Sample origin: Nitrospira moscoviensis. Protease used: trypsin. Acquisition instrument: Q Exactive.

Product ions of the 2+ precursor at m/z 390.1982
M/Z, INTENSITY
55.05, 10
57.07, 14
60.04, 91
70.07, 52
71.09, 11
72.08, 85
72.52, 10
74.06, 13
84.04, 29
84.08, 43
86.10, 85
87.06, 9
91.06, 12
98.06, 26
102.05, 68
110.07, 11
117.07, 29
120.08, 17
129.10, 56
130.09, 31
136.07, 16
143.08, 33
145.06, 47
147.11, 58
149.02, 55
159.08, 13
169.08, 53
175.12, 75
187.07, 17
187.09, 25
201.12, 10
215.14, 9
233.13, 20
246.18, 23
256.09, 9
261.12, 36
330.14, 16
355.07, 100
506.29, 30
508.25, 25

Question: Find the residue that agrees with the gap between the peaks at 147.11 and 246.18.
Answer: The gap is 99.07, which matches valine (V), residue mass 99.07.

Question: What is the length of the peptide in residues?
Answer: A total of 7 residues.

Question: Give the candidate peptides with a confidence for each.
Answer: SGEPYVK [high]

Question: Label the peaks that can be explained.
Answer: [(60.04, "a1"), (70.07, "Imm-P"), (72.08, "Imm-V"), (84.04, "Imm-E-H2O"), (84.08, "Imm-K-NH3"), (102.05, "Imm-E"), (117.07, "a2"), (129.10, "y1-H2O"), (130.09, "y1-NH3"), (136.07, "Imm-Y"), (145.06, "b2"), (147.11, "y1"), (246.18, "y2"), (256.09, "b3-H2O"), (506.29, "y4")]

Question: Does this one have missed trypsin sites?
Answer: No missed sites.

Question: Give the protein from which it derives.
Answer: GTP pyrophosphokinase (relA, A0A0K2GGB9), residues 46 to 52.